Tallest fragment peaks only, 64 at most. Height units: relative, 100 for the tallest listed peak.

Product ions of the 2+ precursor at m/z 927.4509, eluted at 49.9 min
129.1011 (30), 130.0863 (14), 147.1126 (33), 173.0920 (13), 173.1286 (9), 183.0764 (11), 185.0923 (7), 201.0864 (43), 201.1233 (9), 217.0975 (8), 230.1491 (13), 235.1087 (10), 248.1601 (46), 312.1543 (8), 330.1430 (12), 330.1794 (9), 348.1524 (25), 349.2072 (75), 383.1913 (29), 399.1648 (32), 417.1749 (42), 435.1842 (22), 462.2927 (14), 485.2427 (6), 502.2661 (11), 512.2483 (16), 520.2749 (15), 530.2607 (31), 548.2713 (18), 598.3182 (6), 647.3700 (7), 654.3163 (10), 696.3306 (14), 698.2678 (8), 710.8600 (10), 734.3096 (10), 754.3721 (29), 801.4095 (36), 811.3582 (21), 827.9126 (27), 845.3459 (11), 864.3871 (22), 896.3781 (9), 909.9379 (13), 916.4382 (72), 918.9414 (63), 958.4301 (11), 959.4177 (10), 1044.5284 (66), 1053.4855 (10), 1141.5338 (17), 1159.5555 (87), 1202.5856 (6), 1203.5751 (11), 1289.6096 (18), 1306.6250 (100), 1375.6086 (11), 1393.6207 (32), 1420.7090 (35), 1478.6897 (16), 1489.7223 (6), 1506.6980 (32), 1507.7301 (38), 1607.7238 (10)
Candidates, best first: {"EAFSLFDKDGD[Dehydrated]GQITTK": "90%"}
Modifications: dehydration on D11
Molecular formula: C82H124N20O29
Error: +1.6 ppm
Explained intensity: 63%
Bond coverage: 13 of 16
Protein match: Calmodulin (SMACR_04466, A0A8S8ZUQ1)
Species: Sordaria macrospora
Precursor neutral mass: 1852.887 Da
Order not shown by the fragments: E1-A2, G10-D11, G12-Q13
Annotated peaks:
129.1011 → y1-H2O
130.0863 → y1-NH3
147.1126 → y1
173.0920 → a2
173.1286 → internal-SL-CO
183.0764 → b2-H2O
201.0864 → b2
201.1233 → internal-SL
217.0975 → internal-FS-H2O
230.1491 → y2-H2O
235.1087 → internal-FS
248.1601 → y2
330.1430 → b3-H2O
348.1524 → b3
349.2072 → y3
417.1749 → b4-H2O
435.1842 → b4
462.2927 → y4
520.2749 → a5
530.2607 → b5-H2O
548.2713 → b5
647.3700 → y6
801.4095 → y8
916.4382 → y9
918.9414 → parent-NH3 2+
1044.5284 → y10
1053.4855 → b9
1159.5555 → y11
1306.6250 → y12
1489.7223 → y14-NH3

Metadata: Sample source (organism): Sordaria macrospora. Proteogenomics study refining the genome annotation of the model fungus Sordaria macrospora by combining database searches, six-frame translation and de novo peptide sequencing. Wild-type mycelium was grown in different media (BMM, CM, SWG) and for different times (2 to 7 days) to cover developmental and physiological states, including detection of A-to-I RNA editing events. Recorded for this sample: strain: R19027 (wild type); genotype: wild type; genome: PRJNA391581; material: mycelium; time: 7 days; medium: BMM liquid medium; method: trypsin digestion, pH 8. Proteolysis was carried out with trypsin.